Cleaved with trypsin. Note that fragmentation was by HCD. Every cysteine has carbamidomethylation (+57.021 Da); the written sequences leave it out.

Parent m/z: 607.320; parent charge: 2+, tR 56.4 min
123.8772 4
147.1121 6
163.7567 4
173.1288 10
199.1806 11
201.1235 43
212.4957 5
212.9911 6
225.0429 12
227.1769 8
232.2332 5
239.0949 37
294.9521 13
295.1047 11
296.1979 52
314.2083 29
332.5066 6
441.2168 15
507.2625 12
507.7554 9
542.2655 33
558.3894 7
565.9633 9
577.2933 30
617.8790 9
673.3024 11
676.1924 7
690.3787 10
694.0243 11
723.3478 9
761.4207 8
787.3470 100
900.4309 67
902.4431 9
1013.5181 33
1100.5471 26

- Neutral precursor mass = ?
  1212.625 Da. Working: subtract the proton mass 1.00728 from the m/z, then multiply by 2.

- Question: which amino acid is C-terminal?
  K = lysine.

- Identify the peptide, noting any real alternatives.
    LSLLNMTFM[+15.9949]K: secure, 99%

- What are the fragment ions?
  147.11 = y1, 173.13 = a2, 199.18 = LL-CO internal, 201.12 = b2, 227.18 = LL internal, 296.20 = b3-H2O, 314.21 = b3, 441.22 = y3, 507.26 = y8²⁺, 542.27 = y4, 673.30 = y5, 723.35 = y6-CH4SO, 787.35 = y6, 900.43 = y7, 1013.52 = y8, 1100.55 = y9